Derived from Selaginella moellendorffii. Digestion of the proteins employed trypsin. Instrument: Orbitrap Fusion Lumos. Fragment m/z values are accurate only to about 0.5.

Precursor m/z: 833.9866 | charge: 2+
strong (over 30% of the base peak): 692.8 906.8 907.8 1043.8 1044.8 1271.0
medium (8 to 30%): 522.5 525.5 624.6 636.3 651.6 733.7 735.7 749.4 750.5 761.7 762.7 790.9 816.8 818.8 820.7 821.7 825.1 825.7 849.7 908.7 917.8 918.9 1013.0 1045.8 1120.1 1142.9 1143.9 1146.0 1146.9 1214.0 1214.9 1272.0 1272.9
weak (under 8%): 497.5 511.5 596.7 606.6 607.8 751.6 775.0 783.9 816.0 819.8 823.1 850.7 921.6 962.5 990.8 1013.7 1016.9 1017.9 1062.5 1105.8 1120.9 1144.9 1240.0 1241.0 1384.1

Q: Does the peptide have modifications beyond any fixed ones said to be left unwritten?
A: None to report.

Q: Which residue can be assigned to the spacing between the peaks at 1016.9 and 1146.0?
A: Spacing 129.1 -> glutamate (E), residue mass 129.0.

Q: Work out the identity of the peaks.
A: 497.5 a6 | 522.5 y4 | 525.5 b6 | 596.7 a7 | 606.6 b7-H2O | 624.6 b7 | 636.3 y12++ | 651.6 y5 | 692.8 y13++ | 733.7 a8 or y6-NH3 | 749.4 y14++ | 761.7 b8 | 762.7 b8 isotope | 818.8 b9 | 819.8 b9 isotope | 825.1 precursor-H2O++ | 849.7 y7 | 850.7 y7 isotope | 906.8 y8 | 907.8 y8 isotope | 917.8 b10 | 918.9 b10 isotope | 1016.9 b11 | 1043.8 y9 | 1044.8 y9 isotope | 1142.9 y10 | 1143.9 y10 isotope | 1146.0 b12 | 1146.9 b12 isotope | 1214.0 y11 | 1271.0 y12 | 1272.0 y12 isotope | 1384.1 y13

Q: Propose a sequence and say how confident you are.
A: GILLGAVHGVVEALYR
How sure: 0.99

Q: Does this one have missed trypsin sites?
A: No.

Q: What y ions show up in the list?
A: y4, y5, y7, y8, y9, y10, y11, y12, y13 and y14.

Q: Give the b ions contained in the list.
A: b6, b7, b8, b9, b10, b11 and b12.